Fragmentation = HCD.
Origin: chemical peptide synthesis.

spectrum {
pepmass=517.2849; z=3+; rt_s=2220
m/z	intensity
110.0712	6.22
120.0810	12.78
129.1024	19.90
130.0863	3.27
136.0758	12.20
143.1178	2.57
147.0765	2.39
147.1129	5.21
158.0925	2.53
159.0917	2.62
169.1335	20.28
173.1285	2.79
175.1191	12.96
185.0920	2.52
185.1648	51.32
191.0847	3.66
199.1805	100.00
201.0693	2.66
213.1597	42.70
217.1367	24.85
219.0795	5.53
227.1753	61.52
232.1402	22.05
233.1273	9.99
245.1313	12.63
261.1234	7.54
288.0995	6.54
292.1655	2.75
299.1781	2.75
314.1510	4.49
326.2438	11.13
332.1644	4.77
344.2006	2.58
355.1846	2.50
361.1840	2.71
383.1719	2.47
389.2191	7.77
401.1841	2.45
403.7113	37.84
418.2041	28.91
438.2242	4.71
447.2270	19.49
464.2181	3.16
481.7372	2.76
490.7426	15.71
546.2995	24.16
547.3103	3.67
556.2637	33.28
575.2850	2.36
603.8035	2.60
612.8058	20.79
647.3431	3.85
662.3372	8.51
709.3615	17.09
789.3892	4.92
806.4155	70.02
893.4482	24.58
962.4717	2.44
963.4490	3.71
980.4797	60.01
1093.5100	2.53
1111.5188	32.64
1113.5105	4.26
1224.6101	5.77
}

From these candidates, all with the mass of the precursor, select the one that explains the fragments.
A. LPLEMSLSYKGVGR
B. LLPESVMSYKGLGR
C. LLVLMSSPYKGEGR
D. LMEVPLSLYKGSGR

C, LLVLMSSPYKGEGR. Number of matched b and y ions: 2 for A, 4 for B, 20 for C and 3 for D.

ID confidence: confident, 99%
Explained peaks:
y1: 175.1191
y2: 232.1402
y3: 361.1840
y4: 418.2041
y5: 546.2995
y6: 709.3615
y6++: 355.1846
y7: 806.4155
y7++: 403.7113
y8: 893.4482
y8++: 447.2270
y9: 980.4797
y9++: 490.7426
y10: 1111.5188
y10++: 556.2637
y11: 1224.6101
y11++: 612.8058
y12++: 662.3372
b2: 227.1753
b3: 326.2438
y1-NH3: 158.0925
y7-NH3: 789.3892
y8-H2O++: 438.2242
y9-H2O: 962.4717
y9-NH3: 963.4490
y9-H2O++: 481.7372
y10-H2O: 1093.5100
y11-H2O++: 603.8035
a2: 199.1805
internal SP: 185.0920
internal LV-CO: 185.1648
internal MS-CO: 191.0847
internal MS-H2O: 201.0693
internal LV: 213.1597
internal LM-CO: 217.1367
internal MS: 219.0795
internal PY-CO: 233.1273
internal LM: 245.1313
internal PY: 261.1234
internal YK: 292.1655
internal LMS-H2O: 314.1510
internal LMS: 332.1644
internal VLM: 344.2006
internal PYK: 389.2191
internal PYKGE: 575.2850
immonium Y: 136.0758